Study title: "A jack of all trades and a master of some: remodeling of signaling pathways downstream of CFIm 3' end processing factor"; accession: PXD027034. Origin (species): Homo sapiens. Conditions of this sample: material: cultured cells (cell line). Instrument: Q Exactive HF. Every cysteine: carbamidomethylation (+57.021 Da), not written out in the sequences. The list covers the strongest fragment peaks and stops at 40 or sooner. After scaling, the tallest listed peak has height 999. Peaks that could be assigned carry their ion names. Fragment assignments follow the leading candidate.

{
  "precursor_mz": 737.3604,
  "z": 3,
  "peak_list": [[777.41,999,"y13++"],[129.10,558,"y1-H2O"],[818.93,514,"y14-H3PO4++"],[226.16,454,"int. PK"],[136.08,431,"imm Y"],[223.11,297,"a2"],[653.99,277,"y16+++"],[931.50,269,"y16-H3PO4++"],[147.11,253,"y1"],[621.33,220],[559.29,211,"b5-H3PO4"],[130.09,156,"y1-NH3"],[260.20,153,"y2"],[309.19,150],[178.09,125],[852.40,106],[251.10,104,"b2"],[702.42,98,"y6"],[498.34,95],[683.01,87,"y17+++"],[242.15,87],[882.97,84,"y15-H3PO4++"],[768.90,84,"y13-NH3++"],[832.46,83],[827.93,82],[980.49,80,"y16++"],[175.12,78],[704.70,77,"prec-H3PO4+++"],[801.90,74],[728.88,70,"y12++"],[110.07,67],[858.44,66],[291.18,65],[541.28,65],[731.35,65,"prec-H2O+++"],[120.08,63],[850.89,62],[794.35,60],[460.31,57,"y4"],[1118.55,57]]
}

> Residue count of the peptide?
The peptide is 18 residues long.

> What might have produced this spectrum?
YSPKT(+79.97)PPRWAEDQNSLLK, high, 99%